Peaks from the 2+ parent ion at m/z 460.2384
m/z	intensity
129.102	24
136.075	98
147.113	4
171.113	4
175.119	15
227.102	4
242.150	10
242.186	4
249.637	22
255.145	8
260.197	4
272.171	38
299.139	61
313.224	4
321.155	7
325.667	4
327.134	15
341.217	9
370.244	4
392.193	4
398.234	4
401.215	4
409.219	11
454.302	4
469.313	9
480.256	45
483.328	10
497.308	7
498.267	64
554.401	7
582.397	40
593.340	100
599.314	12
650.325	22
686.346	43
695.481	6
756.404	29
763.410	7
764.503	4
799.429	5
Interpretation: YYLAAYR [confident, 99%]
Modified residues: none
Molecular formula: C45H62N10O11
Explained intensity: 50%
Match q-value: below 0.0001
Protein: NADPH-dependent 7-cyano-7-deazaguanine reductase (queF, B2UN89)
Species: Akkermansia muciniphila
Observed mass: 918.462 Da
Order taken from the database: A5-Y6
What each peak is:
ion	m/z
y1 +R	175.119
y3 +AY	409.219
y4 +A	480.256
y5 +L	593.340
y6 +Y	756.404
b2 +YY	327.134
y2-NH3	321.155
y3-NH3	392.193
a2	299.139
imm(Y)	136.075
Another precursor seems to contribute: LKGLAVISTPEPR/3 at m/z 460.95, with b2 242.186, y2 272.171, y3 401.215, b5 483.328, y4 498.267, b6 582.397, y5 599.314, y6 686.346, b7 695.481, y7 799.429

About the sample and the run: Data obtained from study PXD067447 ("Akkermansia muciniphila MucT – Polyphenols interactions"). The sample under study is from Akkermansia muciniphila ATCC BAA-835. Recorded for this sample: strain: MucT (ATCC BAA-835); material: cells; medium: basal medium; treatment: vehicle control; time: 21 h. enzyme=trypsin. Which instrument and fragmentation? Orbitrap Exploris 480 and HCD.